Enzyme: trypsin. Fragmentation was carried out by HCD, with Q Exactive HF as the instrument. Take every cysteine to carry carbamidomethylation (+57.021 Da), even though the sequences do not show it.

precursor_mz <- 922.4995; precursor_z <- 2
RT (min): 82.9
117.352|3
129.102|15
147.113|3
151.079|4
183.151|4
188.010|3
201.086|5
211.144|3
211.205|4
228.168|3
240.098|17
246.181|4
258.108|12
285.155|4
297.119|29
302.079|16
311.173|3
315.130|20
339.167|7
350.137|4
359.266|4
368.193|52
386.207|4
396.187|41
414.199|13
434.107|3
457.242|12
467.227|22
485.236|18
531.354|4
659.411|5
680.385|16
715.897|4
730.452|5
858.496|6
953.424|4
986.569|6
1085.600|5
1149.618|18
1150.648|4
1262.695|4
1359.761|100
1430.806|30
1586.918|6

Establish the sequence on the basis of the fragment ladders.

Since the precursor at m/z 922.4995 has charge 2+, its neutral mass is 1842.984 Da.

y ladder, read from the C-terminal end, beginning with water plus a proton (19.018):
y1 147.113: +128.095 = K
y2 246.181: +99.068 = V
y3 359.266: +113.085 = L/I
y5 531.354: +172.088 = perhaps A + T (order unknown)
y6 659.411: +128.057 = Q
y7 730.452: +71.041 = A
y8 858.496: +128.044 = Q
y9 986.569: +128.073 = Q
y10 1149.618: +163.049 = Y
y11 1262.695: +113.077 = L/I
y12 1359.761: +97.066 = P
y13 1430.806: +71.045 = A
Beyond the last y ion, up to the whole peptide (MH+): 413.19 = a stretch of undetermined residues

Reading the b ions from the N-terminus, with a proton (1.007) as the start:
b2 258.108: +257.101 = perhaps A + W, or C(+57.02) + P, or E + Q (order unknown)
b3 315.130: +57.022 = G
b4 414.199: +99.069 = V
b5 485.236: +71.037 = A

These singly charged ions give only part of the sequence: <257.101>GVAPLYQQAQ<172.088>LVK. L = Leu or Ile.

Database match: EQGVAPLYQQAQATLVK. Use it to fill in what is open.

257.101 Da is EQ, whose residues add up to 257.101.
172.088 Da is AT, whose residues add up to 172.085.
Whole peptide: calculated 1842.984 Da, measured 1842.984.

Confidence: 99%
Matched peaks: 129.102 y1-H2O, 147.113 y1, 183.151 int(PL-CO), 211.144 int(PL), 240.098 b2-H2O, 246.181 y2, 258.108 b2, 285.155 int(QGV), 297.119 b3-H2O, 315.130 b3, 359.266 y3, 386.207 a4, 396.187 b4-H2O, 414.199 b4, 457.242 a5, 467.227 b5-H2O, 485.236 b5, 531.354 y5, 659.411 y6, 680.385 y12^2+, 715.897 y13^2+, 730.452 y7, 858.496 y8, 986.569 y9, 1149.618 y10, 1262.695 y11, 1359.761 y12, 1430.806 y13, 1586.918 y15